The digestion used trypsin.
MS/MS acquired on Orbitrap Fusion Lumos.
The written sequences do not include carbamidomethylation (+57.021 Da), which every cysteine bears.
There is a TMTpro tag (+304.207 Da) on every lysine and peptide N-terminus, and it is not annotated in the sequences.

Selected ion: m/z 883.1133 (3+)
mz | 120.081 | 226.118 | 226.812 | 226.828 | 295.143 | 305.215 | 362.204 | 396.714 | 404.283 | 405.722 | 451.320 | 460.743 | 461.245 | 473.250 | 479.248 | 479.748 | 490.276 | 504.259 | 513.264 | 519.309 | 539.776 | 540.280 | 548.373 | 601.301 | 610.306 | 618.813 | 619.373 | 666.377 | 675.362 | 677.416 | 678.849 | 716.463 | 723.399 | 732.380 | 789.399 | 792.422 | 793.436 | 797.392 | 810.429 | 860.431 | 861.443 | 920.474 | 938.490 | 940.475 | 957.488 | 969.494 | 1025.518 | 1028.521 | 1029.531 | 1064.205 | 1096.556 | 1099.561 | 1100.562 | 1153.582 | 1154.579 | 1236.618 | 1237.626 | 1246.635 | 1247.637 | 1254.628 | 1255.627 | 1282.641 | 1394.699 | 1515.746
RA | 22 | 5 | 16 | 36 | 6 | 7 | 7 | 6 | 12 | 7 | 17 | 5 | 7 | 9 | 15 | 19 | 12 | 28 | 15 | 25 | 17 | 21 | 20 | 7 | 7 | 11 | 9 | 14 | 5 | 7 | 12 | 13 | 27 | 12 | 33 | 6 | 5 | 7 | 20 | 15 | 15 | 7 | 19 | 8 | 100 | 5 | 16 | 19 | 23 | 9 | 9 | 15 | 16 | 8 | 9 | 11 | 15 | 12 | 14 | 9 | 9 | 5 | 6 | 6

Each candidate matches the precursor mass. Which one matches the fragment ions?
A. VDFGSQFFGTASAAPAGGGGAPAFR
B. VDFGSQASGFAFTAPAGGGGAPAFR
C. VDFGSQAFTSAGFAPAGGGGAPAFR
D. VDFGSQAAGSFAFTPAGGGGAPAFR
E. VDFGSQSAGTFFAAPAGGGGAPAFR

VDFGSQSAGTFFAAPAGGGGAPAFR, candidate E. Matching b and y ions: 15 for A, 16 for B, 14 for C, 13 for D and 20 for E.

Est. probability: 99%
Labelled peaks: y11 = 957.49; y9 = 789.40; b4 = 723.40; b2 = 519.31; y12 M+1 = 1029.53; Imm-F = 120.08; b5 = 810.43; y12 = 1028.52; b6 = 938.49; y13 M+1 = 1100.56; b7 = 1025.52; b10-H2O M+1 = 1237.63; y11++ = 479.25; y13 = 1099.56; y10 = 860.43; b3 = 666.38; y14 M+1 = 1247.64; b1 = 404.28; y14 = 1246.64; y4 = 490.28; y8 = 732.38; b10-H2O = 1236.62; b10 M+1 = 1255.63; b8 = 1096.56; b9 M+1 = 1154.58; y4-NH3 = 473.25; b10 = 1254.63; b9 = 1153.58; b6-H2O = 920.47; intact tag = 305.22; b5-H2O = 792.42; int FF = 295.14; int PAG = 226.12; y7 = 675.36